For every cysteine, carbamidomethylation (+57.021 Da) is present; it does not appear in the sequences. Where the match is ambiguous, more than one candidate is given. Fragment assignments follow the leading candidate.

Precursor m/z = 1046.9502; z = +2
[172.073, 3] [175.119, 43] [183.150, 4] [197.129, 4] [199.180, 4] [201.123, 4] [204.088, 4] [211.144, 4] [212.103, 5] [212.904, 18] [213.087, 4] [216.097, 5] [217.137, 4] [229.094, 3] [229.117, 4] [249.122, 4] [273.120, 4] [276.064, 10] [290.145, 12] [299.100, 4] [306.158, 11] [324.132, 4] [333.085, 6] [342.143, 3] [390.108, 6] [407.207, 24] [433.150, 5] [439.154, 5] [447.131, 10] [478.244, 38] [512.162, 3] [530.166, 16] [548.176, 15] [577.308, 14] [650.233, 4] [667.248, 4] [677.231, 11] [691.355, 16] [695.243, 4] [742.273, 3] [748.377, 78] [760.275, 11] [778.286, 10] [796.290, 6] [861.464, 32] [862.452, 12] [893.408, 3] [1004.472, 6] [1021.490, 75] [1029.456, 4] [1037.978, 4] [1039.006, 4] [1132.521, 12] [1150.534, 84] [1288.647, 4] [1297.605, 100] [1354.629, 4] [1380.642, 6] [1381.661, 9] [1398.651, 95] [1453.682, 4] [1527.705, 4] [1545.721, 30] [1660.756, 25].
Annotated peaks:
175.119 y1 +R
306.158 y2 +M
407.207 y3 +T
478.244 y4 +A
577.308 y5 +V
691.355 y6 +N
748.377 y7 +G
861.464 y8 +I
1021.490 y9 +C
1150.534 y10 +E
1297.605 y11 +F
1398.651 y12 +T
1545.721 y13 +F
1660.756 y14 +D
216.097 b3 +TGG
273.120 b4 +G
433.150 b5 +C
548.176 b6 +D
695.243 b7 +F
796.290 b8 +T
1004.472 y9-NH3
1132.521 y10-H2O
1380.642 y12-H2O
1527.705 y13-H2O
530.166 b6-H2O
677.231 b7-H2O
778.286 b8-H2O
667.248 a7
172.073 internal GN
249.122 internal FT
276.064 internal CD
333.085 internal GCD
390.108 internal GGCD
Best hit: TGGGCDFTFECIGNVATMR
Estimated probability: 0.99
Modifications: only the fixed ones | Formula: C86H133N25O30S3 | Bonds covered: 16 of 18 | From protein: S-(hydroxymethyl)glutathione dehydrogenase (DPMN_032745, A0A9D4M778) | Position in protein: 260-278 | Organism: Dreissena polymorpha | Neutral mass: 2091.886 Da | Order taken from the database: T1-G3

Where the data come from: The sample material stems from Dreissena polymorpha. Protease used: trypsin. Note that the instrument was Q Exactive HF.